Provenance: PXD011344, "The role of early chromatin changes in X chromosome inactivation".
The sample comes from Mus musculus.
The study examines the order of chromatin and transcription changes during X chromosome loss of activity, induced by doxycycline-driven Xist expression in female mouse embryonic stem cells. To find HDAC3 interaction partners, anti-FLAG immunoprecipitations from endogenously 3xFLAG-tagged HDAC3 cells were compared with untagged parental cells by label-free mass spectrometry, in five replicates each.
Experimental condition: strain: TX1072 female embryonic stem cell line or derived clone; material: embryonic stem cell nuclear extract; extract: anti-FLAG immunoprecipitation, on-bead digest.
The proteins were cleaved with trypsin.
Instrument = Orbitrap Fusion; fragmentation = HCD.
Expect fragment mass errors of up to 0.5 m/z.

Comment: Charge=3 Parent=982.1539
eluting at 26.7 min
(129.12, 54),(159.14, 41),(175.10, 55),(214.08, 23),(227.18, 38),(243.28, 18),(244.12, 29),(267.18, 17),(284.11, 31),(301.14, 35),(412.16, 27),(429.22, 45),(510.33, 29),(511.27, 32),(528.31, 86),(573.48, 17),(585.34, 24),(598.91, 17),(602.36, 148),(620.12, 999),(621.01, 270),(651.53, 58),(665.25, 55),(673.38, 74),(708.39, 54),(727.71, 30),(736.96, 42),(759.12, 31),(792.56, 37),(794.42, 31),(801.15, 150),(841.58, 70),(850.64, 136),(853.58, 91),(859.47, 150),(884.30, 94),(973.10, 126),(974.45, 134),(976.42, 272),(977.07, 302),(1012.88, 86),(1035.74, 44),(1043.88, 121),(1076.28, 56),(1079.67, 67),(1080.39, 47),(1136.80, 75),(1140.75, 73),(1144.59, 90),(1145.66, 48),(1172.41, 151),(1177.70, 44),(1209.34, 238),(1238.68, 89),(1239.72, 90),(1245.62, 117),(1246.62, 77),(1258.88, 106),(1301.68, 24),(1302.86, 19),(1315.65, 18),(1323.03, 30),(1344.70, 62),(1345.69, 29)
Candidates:
1. WNKVHELKEHNGQVTGIDWAPESNR [firm]
Chemical formula: C129H194N40O40 | Calculated mass: 2943.4376 Da | Intensity explained: 72% | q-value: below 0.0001 | Protein's organism: Mus musculus | Observed mass: 2943.440 Da | Order not shown by the fragments: W1-N2, L7-K8, E9-H10, G12-Q13, P21-N24
Assigned peaks:
175.10	y(1)+
284.11	b(2)-NH3+
301.14	b(2)+
412.16	b(3)-NH3+
429.22	b(3)+
510.33	b(4)-H2O+
511.27	b(4)-NH3+
528.31	b(4)+
585.34	y(5)-NH3+
602.36	y(5)+
620.12	b(16)+++
651.53	b(10)++
665.25	b(5)+
673.38	y(6)+
708.39	b(11)++
794.42	b(6)+
801.15	b(13)++
850.64	b(14)++
859.47	y(7)+
974.45	y(8)+
976.42	precursor-H2O+++
977.07	b(17)-H2O++
1035.74	b(8)+
1043.88	b(18)++
1076.28	y(19)++
1140.75	y(20)++
1144.59	y(10)+
1145.66	y(10)+ iso1
1172.41	b(20)++
1209.34	y(21)++
1245.62	y(11)+
1246.62	y(11)+ iso1
1258.88	y(22)++
1301.68	b(10)+
1302.86	b(10)+ iso1
1344.70	y(12)+
1345.69	y(12)+ iso1